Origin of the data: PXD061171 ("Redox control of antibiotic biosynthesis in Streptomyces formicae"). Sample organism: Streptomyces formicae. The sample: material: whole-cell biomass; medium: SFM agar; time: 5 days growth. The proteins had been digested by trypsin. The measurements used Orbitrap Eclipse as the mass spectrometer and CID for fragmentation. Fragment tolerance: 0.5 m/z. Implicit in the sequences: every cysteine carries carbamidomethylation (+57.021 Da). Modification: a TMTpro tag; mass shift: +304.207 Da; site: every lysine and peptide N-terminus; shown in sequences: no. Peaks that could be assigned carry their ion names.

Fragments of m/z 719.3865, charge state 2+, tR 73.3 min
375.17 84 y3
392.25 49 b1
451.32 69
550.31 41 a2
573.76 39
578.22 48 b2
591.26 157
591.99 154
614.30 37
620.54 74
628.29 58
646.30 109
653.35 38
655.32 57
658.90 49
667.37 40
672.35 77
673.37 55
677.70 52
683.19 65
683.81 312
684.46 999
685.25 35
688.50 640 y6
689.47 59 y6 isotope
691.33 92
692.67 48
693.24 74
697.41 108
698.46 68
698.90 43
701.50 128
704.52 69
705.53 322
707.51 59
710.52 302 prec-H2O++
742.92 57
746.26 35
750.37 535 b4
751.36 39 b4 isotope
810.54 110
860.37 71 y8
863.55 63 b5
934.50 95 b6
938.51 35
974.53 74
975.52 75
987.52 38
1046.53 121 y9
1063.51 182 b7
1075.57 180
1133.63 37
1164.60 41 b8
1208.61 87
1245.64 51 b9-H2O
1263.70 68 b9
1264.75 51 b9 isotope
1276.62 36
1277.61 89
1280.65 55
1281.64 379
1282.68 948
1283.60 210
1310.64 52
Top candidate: SWGDLAETVR, 99%
Modifications: only the fixed ones
Intensity explained: 30%
Bond coverage: 8 of 9
Protein's organism: Streptomyces formicae
Observed mass: 1436.758 Da